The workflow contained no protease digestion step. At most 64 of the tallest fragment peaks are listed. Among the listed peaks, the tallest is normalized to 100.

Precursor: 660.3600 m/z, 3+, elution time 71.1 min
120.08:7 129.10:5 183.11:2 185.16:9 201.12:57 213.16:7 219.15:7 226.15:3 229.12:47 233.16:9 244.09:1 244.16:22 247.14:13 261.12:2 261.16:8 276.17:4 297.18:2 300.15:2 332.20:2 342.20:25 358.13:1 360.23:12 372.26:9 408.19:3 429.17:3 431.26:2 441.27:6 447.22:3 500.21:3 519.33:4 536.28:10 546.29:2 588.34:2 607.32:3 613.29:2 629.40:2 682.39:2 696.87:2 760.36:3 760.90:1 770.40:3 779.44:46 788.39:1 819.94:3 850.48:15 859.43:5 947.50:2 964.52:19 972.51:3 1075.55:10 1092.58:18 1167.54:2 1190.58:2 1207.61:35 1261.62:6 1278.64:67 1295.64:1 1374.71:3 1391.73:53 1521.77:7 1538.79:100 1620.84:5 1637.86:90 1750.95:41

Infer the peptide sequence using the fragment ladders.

The precursor's neutral mass is 1978.058 Da, given m/z 660.3600 and charge 3+.

y ladder (C-terminus first), start = water + proton (19.018):
y2 244.16: +225.14 = a gap that may be K + P (this step gives no order)
y3 372.26: +128.10 = K
y4 519.33: +147.07 = F
y5 682.39: +163.06 = Y
y6 779.44: +97.05 = P
y7 850.48: +71.04 = A
y8 964.52: +114.04 = N
y9 1092.58: +128.06 = Q
y10 1207.61: +115.03 = D
y11 1278.64: +71.03 = A
y12 1391.73: +113.09 = L/I
y13 1538.79: +147.06 = F
y14 1637.86: +99.07 = V
y15 1750.95: +113.09 = L/I
Intact peptide (MH+) less the final y ion: 228.12 = a gap that may be D + L/I, or E + V (this step gives no order)

In the b series, reading runs from the N-terminus and begins at a proton (1.007):
b2 229.12: +228.11 = a gap that may be D + L/I, or E + V, or M + P (this step gives no order)
b3 342.20: +113.08 = L/I
b4 441.27: +99.07 = V
b5 588.34: +147.07 = F

The steps fix [228.11]LVFLADQNAPYFK[225.14], where a mass stands for residues that they leave open. Read L as L or I.

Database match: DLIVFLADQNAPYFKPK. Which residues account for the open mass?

228.11 Da is DL, whose residues add up to 228.111.
225.14 Da is PK, whose residues add up to 225.148.
The whole peptide comes to 1978.056 Da, against 1978.058 measured.

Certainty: 99%
Ion assignments: y2 = 244.16, y3 = 372.26, y4 = 519.33, y5 = 682.39, y6 = 779.44, y7 = 850.48, y8 = 964.52, y9 = 1092.58, y10 = 1207.61, y11 = 1278.64, y12 = 1391.73, y13 = 1538.79, y14 = 1637.86, y15 = 1750.95, b2 = 229.12, b3 = 342.20, b4 = 441.27, b5 = 588.34, y1-18 = 129.10, y2-18 = 226.15, y8-17 = 947.50, y9-17 = 1075.55, y10-17 = 1190.58, y11-17 = 1261.62, y12-17 = 1374.71, y13-17 = 1521.77, y13-18^2 = 760.90, y14-17 = 1620.84, a2 = 201.12, internal IV-28 = 185.16, internal IV = 213.16, internal VF-28 = 219.15, internal FL-28 = 233.16, internal DQ = 244.09, internal VF = 247.14, internal PY = 261.12, internal FL = 261.16, internal FK = 276.17, internal LAD = 300.15, internal FLA = 332.20, internal DQN = 358.13, internal IVF = 360.23, internal PYF = 408.19, internal ADQN = 429.17, internal VFLA = 431.26, internal FLAD = 447.22, internal PYFK = 536.28, F immonium = 120.08